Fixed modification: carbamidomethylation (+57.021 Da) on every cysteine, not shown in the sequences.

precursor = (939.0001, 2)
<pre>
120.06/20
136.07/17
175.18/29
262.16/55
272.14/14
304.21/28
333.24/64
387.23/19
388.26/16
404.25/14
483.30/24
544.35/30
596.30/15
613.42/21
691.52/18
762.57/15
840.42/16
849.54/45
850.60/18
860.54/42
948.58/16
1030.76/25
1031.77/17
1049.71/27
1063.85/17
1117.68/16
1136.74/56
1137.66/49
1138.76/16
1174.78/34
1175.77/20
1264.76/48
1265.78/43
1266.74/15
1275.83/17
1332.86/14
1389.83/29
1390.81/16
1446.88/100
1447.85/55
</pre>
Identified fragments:
175.18 y_1
388.26 y_3
544.35 y_5
691.52 y_6
762.57 y_7
849.54 y_8
948.58 y_9
1049.71 y_10
1136.74 y_11
1264.76 y_12
613.42 b_6
1390.81 b_14
483.30 b_5-NH3
596.30 b_6-NH3
272.14 b_3 or y_2-NH3
120.06 immonium F
850.60 y_8 13C
1137.66 y_11 13C
1265.78 y_12 13C
Likeliest peptide: SALNNLQSTVSAFGVVNR
Chance of being right: 0.99
Molecular formula: C80H133N25O27 | Monoisotopic mass: 1875.9803 Da | Precursor error: +2.9 ppm | Share of listed intensity explained: 45% | Bond coverage: 11 of 17 | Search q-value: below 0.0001 | Source protein: Replication factor C subunit 4, putative (TGME49_210960, A0A125YWJ7) | Protein's organism: Toxoplasma gondii | Order not shown by the fragments: S1-L6, V16-N17

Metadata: Derived from Toxoplasma gondii. Proteolysis: trypsin. Run on Orbitrap Eclipse. Fragment masses are of low resolution, good to about 0.5 m/z.